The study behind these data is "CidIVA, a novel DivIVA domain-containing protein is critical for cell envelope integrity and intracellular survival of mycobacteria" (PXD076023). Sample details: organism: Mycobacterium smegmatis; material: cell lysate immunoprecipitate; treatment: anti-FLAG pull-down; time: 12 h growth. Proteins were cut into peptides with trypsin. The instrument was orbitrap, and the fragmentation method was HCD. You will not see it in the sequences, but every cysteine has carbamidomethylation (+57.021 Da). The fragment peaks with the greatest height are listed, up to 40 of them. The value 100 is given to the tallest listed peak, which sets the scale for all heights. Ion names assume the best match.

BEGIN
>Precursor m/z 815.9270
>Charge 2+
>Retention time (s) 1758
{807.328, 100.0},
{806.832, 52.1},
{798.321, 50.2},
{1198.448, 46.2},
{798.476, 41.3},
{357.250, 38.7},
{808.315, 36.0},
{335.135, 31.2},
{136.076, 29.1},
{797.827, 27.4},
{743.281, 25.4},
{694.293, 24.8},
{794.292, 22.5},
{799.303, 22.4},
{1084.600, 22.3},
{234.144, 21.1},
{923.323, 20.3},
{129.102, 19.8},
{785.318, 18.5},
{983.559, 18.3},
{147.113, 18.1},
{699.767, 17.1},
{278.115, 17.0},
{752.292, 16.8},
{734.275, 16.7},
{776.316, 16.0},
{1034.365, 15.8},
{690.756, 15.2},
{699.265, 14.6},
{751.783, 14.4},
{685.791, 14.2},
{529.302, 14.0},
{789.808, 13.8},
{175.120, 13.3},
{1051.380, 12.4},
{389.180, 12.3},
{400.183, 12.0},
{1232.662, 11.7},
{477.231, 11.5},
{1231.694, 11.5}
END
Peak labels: 147.113 y1 +K, 357.250 y3 +PL, 798.476 y8, 983.559 y10 +GQ, 1084.600 y11 +T, 400.183 b4, 129.102 y1-H2O
Proposed sequence: AAEQFTGQPGSTVPLK - 90%
Elemental formula: C72H115N19O24 | Theoretical neutral mass: 1629.8362 Da | Precursor error: +2.0 ppm | Share of listed intensity explained: 18% | Backbone bonds with an ion: 6 of 15 | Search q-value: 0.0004 | Measured neutral mass: 1629.839 Da | Peptide ends: one end was not made by the enzyme | Residues the ladder does not order: A1-Q4, G7-Q8, P9-V13, P14-L15